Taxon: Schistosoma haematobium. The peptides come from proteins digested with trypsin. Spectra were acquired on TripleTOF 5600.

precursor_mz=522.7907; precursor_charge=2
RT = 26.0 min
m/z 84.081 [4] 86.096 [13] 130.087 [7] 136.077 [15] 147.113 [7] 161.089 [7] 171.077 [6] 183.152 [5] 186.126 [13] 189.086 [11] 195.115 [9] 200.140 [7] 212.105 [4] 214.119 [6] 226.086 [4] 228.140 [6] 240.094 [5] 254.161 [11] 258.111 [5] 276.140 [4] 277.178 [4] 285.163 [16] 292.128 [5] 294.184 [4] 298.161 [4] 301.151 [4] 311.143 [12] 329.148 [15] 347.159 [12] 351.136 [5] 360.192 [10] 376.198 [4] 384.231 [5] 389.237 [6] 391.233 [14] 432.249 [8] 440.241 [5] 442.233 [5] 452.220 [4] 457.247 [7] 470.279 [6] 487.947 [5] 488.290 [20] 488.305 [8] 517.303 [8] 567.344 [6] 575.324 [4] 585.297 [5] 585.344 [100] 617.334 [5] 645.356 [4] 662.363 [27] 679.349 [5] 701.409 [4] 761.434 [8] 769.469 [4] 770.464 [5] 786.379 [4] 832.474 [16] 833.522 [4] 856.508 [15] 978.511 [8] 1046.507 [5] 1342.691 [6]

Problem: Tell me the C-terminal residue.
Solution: Lysine [K].

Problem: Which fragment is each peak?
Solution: 147.113 y1, 294.184 y2, 391.233 y3, 488.290 y4, 585.344 y5, 769.469 y7, 856.508 y8, 189.086 b2, 347.159 b4, 130.087 y1-17, 470.279 y4-18, 171.077 b2-18, 258.111 b3-18, 329.148 b4-18, 442.233 b5-18, 195.115 int(PP), 84.081 imm. K-17, 86.096 imm. L/I

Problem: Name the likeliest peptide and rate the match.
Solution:
- TSSAIPPPFK (secure)